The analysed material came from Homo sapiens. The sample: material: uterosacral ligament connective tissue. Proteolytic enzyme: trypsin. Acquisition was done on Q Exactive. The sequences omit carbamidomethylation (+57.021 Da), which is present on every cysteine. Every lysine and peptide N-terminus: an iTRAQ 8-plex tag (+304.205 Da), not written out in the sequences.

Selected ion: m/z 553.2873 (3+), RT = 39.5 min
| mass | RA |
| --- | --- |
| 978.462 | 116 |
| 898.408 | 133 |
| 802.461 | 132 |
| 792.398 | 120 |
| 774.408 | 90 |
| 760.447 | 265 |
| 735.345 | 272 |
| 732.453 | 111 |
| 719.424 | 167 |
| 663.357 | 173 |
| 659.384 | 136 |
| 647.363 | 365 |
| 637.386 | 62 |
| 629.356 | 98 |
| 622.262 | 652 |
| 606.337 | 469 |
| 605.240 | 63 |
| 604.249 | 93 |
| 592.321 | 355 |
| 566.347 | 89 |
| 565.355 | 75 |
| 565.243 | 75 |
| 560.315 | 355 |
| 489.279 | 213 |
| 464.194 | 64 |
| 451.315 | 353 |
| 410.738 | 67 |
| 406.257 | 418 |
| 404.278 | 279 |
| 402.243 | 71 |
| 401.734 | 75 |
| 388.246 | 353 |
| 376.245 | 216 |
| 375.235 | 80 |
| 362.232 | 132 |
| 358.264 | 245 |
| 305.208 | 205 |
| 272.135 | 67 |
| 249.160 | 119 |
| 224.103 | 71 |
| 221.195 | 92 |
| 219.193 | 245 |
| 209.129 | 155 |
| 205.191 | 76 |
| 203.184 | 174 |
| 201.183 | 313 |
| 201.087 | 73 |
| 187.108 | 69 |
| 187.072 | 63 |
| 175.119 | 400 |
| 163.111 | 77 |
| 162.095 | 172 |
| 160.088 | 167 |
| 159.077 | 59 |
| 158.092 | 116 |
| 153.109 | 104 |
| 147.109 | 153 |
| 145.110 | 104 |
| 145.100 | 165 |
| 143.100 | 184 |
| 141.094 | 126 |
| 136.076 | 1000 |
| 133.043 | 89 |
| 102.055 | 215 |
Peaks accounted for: 102.055 imm E | 133.043 imm C(cam) | 136.076 imm Y | 158.092 y1-NH3 | 175.119 y1 | 406.257 b1 | 464.194 y3 | 565.243 y4 | 604.249 y5-H2O | 605.240 y5-NH3 | 622.262 y5 | 629.356 b4-H2O | 647.363 b4 | 732.453 a5 | 735.345 y6 | 760.447 b5 | 898.408 y7
Top candidate: TPSGLYLGTCER (99%)
Elemental formula: C64[13C]7H116N19[15N]O23S | Precursor error: -2.9 ppm | Share of listed intensity explained: 37% | Bond coverage: 8 of 11 | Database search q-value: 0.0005 | Source protein: Basement membrane-specific heparan sulfate proteoglycan core protein (HSPG2, P98160) | Protein positions: 1147-1158 | Neutral mass: 1656.840 Da | Stretches of unproven order: P2-G4, C10-E11